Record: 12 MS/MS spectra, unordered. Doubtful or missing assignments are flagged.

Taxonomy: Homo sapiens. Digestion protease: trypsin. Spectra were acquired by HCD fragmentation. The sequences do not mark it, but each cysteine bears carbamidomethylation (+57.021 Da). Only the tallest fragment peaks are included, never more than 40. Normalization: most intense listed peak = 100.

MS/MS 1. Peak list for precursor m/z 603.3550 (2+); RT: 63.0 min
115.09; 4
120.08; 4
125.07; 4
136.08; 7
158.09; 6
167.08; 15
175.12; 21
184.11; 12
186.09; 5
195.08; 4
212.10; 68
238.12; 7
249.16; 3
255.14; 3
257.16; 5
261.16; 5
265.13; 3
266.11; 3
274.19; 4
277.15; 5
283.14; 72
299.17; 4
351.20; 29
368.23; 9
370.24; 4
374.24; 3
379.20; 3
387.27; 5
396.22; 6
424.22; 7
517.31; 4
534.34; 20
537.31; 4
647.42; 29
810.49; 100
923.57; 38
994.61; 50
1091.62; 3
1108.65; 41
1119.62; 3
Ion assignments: y1 = 175.12; y2 = 274.19; y3 = 387.27; y4 = 534.34; y5 = 647.42; y6 = 810.49; y7 = 923.57; y8 = 994.61; y9 = 1108.65; b2 = 212.10; b3 = 283.14; b4 = 396.22; y1-17 = 158.09; y2-17 = 257.16; y3-17 = 370.24; y4-17 = 517.31; y9-17 = 1091.62; b2-17 = 195.08; b3-18 = 265.13; b3-17 = 266.11; b4-17 = 379.20; a2 = 184.11; a3 = 255.14; a4 = 368.23; int NA = 186.09; int IY-28 = 249.16; int LF = 261.16; int IY = 277.15; int NAI = 299.17; int LFL = 374.24; int YLF = 424.22; int IYLF = 537.31; Imm-F = 120.08; Imm-Y = 136.08
Sequence: PNAIYLFLVR
Estimated probability: 0.99

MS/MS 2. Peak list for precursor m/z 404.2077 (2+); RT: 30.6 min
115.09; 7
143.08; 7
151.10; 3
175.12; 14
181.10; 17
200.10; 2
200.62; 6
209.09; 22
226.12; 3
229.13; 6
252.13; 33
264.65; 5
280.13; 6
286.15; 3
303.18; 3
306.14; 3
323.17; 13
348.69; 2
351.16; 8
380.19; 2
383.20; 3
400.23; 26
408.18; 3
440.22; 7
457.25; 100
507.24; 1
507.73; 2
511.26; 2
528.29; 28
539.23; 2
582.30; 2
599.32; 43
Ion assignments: y1 = 175.12; y2 = 303.18; y3 = 400.23; y4 = 457.25; y4^2 = 229.13; y5 = 528.29; y5^2 = 264.65; y6 = 599.32; y7^2 = 348.69; b2 = 209.09; b3 = 280.13; b4 = 351.16; b5 = 408.18; y2-17 = 286.15; y3-17 = 383.20; y4-17 = 440.22; y5-17 = 511.26; y6-17 = 582.30; a2 = 181.10; a3 = 252.13; a4 = 323.17; a5 = 380.19; int AA-28 = 115.09; int AA = 143.08; int AAG = 200.10; int PQ = 226.12
Sequence: [Gln->pyro-Glu]-QPAAGPQR
Estimated probability: 0.99

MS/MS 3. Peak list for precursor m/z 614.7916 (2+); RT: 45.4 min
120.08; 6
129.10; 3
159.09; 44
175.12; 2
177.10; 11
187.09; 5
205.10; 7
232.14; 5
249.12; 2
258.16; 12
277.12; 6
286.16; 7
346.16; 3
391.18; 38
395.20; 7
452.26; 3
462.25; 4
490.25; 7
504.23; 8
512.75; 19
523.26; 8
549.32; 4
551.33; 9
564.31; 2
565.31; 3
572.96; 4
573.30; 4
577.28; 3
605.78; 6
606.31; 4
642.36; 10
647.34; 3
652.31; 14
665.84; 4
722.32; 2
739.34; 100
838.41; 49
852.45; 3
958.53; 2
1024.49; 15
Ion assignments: y1 = 175.12; y2 = 232.14; y3 = 395.20; y4 = 523.26; y5 = 652.31; y6 = 739.34; y7 = 838.41; y8 = 1024.49; y8^2 = 512.75; b2 = 205.10; b3 = 391.18; b4 = 490.25; b5 = 577.28; y6-17 = 722.32; y8-17^2 = 504.23; b2-18 = 187.09; a2 = 177.10; a4 = 462.25; p-18^2 = 605.78; int WV-28 = 258.16; int WV = 286.16; Imm-F = 120.08; Imm-W = 159.09
Sequence: GFWVSEQYGR
Estimated probability: 0.99

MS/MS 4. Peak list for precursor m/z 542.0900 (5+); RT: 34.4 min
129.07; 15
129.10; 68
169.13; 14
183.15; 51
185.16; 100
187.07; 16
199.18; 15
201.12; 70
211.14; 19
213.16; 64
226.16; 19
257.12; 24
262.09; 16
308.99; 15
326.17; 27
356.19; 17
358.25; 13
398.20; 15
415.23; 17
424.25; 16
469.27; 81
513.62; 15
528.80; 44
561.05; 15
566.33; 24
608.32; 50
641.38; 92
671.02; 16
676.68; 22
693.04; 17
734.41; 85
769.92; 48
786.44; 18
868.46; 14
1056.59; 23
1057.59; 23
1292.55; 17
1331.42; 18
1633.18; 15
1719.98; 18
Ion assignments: y4 = 415.23; y9 = 1056.59; y9^2 = 528.80; y11^2 = 641.38; y13^2 = 734.41; y14^2 = 769.92; y14^3 = 513.62; y18^3 = 676.68; b2 = 213.16; b5 = 469.27; b6 = 566.33; y1-18 = 129.10; y4-17 = 398.20; a2 = 185.16; int AG = 129.07; int PL-28 = 183.15; int GE = 187.07; int PL = 211.14; int PK = 226.16; int AGQ = 257.12; int NM[Oxidation] = 262.09; int PLD = 326.17; y9 M+1 = 1057.59
Sequence: VIAGQPLDINM[Oxidation]AGEPKPYRPKPGNK
Estimated probability: 0.90

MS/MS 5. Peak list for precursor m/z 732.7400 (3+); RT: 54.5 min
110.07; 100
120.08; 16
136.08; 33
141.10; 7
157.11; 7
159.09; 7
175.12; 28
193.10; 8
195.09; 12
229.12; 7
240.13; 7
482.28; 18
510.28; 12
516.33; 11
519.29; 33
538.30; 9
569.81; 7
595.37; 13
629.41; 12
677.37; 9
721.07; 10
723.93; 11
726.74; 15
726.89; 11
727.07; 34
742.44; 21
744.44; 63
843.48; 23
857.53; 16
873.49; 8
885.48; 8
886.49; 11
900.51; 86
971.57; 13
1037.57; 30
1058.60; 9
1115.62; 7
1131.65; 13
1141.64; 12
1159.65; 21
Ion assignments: y1 = 175.12; y4 = 482.28; y5 = 595.37; y6 = 742.44; y7 = 843.48; y8 = 900.51; y9 = 1037.57; y9^2 = 519.29; y10^2 = 569.81; y13^2 = 726.89; b4 = 516.33; b5 = 629.41; b6 = 744.44; b7 = 857.53; b8 = 971.57; b9 = 1058.60; b10 = 1159.65; b12^2 = 677.37; b16^2 = 886.49; y1-18 = 157.11; y9-18^2 = 510.28; b2-17^2 = 120.08; b10-18 = 1141.64; a10 = 1131.65; p-18^3 = 726.74; p-17^3 = 727.07; int HG = 195.09; int ID = 229.12; Imm-H = 110.07
Sequence: RVFLIDLNSTHGTFLGHIR
Estimated probability: 0.99

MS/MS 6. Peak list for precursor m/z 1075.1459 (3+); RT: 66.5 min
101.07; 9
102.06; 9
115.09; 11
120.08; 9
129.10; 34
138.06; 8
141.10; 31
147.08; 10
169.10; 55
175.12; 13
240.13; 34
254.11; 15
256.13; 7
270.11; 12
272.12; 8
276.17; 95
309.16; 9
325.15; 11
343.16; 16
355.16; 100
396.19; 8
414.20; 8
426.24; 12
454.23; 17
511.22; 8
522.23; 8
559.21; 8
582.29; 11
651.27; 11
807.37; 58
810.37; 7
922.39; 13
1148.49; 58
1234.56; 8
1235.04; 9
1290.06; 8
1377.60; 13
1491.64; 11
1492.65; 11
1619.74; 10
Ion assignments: y1 = 175.12; y2 = 276.17; y4 = 522.23; y5 = 651.27; y7 = 807.37; y8 = 922.39; y10 = 1148.49; y12 = 1377.60; y13 = 1491.64; y14 = 1619.74; y14^2 = 810.37; b3 = 272.12; b4 = 343.16; b5 = 414.20; y23-17^2 = 1290.06; b3-18 = 254.11; b4-18 = 325.15; b5-18 = 396.19; b6-18 = 511.22; a2 = 147.08; int PA-28 = 141.10; int PA = 169.10; int PAA = 240.13; int SPA = 256.13; int QPE = 355.16; int PAADV = 454.23; int PAADVQ = 582.29; Imm-Q = 101.07; Imm-E = 102.06; Imm-F = 120.08; y13 M+1 = 1492.65
Sequence: SSPAADVQGENFCAAVKNTQPEDGVEMDTR
Estimated probability: 0.90

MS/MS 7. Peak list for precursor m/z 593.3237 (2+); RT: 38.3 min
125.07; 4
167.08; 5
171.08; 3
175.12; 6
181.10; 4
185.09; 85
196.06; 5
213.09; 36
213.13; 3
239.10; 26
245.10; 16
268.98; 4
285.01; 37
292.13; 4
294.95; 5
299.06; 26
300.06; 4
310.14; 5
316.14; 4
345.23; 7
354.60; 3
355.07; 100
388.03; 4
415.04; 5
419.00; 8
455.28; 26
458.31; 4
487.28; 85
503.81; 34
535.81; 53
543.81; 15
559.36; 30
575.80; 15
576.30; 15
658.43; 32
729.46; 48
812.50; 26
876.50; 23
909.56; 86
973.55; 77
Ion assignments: y1 = 175.12; y3 = 345.23; y4 = 458.31; y5 = 559.36; y6 = 658.43; y7 = 729.46; y8 = 876.50; y9 = 973.55; y9^2 = 487.28; y10^2 = 535.81; b2 = 213.09; b3 = 310.14; y8-64 = 812.50; y9-64 = 909.56; y9-64^2 = 455.28; y10-64^2 = 503.81; b3-18 = 292.13; a2 = 185.09; int PM[Oxidation] = 245.10; int PM[Oxidation]A = 316.14
Sequence: DPPM[Oxidation]AVTLGLR
Estimated probability: 0.99

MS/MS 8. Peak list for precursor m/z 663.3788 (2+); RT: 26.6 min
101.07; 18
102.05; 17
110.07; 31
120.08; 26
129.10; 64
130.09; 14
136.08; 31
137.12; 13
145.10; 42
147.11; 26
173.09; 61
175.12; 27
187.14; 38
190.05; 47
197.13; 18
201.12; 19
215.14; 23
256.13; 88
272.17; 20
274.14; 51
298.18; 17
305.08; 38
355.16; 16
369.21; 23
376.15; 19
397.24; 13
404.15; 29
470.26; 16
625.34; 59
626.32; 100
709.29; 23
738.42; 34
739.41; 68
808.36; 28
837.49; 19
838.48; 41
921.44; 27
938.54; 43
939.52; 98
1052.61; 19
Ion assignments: y1 = 175.12; y2 = 272.17; y5 = 626.32; y6 = 739.41; y7 = 838.48; y8 = 939.52; y9 = 1052.61; b2 = 173.09; b3 = 274.14; b3-18 = 256.13; b4-18 = 369.21; a2 = 145.10; int TI-28 = 187.14; int TI-18 = 197.13; int TV = 201.12; int TI = 215.14; int PQ[Deamidated]Q = 355.16; Imm-Q = 101.07
Sequence: TATITVLPQ[Deamidated]QPR
Estimated probability: 0.40
Next best: TATITVLPQQ[Deamidated]PR (confidence 0.35); TATITVLPQQPR isolated at M+1 (confidence 0.10)

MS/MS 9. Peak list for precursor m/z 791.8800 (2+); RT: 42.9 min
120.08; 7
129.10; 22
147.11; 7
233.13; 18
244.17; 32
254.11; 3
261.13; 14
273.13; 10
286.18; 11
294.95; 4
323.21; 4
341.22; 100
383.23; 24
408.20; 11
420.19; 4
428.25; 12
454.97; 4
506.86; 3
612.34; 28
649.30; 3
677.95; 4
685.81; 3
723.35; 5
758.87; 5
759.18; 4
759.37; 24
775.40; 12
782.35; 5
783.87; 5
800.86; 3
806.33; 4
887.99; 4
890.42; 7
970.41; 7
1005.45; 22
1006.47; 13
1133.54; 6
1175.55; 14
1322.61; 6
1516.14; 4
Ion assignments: y1 = 147.11; y2 = 244.17; y3 = 341.22; y4 = 428.25; y6 = 612.34; y7 = 775.40; y8 = 890.42; y9 = 1005.45; y10 = 1175.55; b2 = 261.13; b3 = 408.20; y1-18 = 129.10; y3-18 = 323.21; a2 = 233.13; Imm-F = 120.08
Sequence: M[Oxidation]LFK[Acetyl]DDYPSSPPK
Estimated probability: 0.75
Next best: [Acetyl]-M[Oxidation]LFKDDYPSSPPK (confidence 0.20)
The doubt is over which residue is modified.

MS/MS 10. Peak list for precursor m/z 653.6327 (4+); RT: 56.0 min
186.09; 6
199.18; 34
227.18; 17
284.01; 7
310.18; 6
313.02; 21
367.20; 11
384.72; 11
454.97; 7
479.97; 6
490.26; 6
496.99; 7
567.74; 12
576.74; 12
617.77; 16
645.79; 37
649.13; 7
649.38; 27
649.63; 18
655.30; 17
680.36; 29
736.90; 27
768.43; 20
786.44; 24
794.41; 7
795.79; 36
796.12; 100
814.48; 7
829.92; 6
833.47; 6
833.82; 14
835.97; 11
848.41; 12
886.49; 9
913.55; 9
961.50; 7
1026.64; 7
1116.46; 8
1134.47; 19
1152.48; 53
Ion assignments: y4 = 490.26; y6^2 = 367.20; y7 = 848.41; y8 = 961.50; y12^2 = 680.36; y13^2 = 736.90; y14^2 = 786.44; y15^2 = 835.97; y16^2 = 886.49; y21^3 = 795.79; y22^3 = 833.47; b2 = 227.18; a2 = 199.18; p-18^4 = 649.13; p-17^4 = 649.38; p-17^4 M+1 = 649.63
Sequence: IILTRDKTVVLGDLLIDDKDTVR
Estimated probability: 0.99

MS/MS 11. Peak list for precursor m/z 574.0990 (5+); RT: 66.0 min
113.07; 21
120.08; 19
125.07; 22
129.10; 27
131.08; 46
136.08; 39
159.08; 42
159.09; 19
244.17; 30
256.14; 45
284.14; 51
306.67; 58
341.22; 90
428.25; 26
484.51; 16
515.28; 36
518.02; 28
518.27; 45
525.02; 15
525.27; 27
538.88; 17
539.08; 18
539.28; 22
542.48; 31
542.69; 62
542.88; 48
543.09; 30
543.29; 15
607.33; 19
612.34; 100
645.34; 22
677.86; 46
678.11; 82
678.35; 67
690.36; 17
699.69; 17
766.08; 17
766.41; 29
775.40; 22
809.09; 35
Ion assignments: y2 = 244.17; y3 = 341.22; y4 = 428.25; y5 = 515.28; y6 = 612.34; y6^2 = 306.67; y7 = 775.40; y17^3 = 690.36; y20^3 = 766.08; y21^3 = 809.09; b2 = 159.08; y1-18 = 129.10; a2 = 131.08; int PW-28 = 256.14; int PW = 284.14; Imm-F = 120.08; Imm-Y = 136.08; Imm-W = 159.09; y20^3 M+1 = 766.41
Sequence: GTPWEGGLFKLRMLFKDDYPSSPPK
Estimated probability: 0.90

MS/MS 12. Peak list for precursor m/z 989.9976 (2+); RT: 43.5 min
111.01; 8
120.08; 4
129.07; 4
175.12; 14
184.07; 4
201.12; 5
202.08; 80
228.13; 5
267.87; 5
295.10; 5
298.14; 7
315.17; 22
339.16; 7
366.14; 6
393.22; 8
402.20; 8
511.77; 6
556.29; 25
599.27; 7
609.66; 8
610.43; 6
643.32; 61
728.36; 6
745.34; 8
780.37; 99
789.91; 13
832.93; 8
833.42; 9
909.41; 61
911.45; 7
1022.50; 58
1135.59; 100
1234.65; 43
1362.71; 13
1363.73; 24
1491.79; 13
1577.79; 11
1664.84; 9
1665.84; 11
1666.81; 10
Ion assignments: y1 = 175.12; y3 = 393.22; y4 = 556.29; y5 = 643.32; y6 = 780.37; y7 = 909.41; y8 = 1022.50; y8^2 = 511.77; y9 = 1135.59; y10 = 1234.65; y11 = 1362.71; y13 = 1577.79; y14 = 1664.84; y14^2 = 832.93; b2 = 202.08; b3 = 315.17; b4 = 402.20; b7 = 745.34; b2-18 = 184.07; b3-17 = 298.14; b6-18 = 599.27; int IS = 201.12; int NI = 228.13; Imm-F = 120.08; y14 M+1 = 1665.84
Sequence: SNISSQQVLLEHSYAFR
Estimated probability: 0.99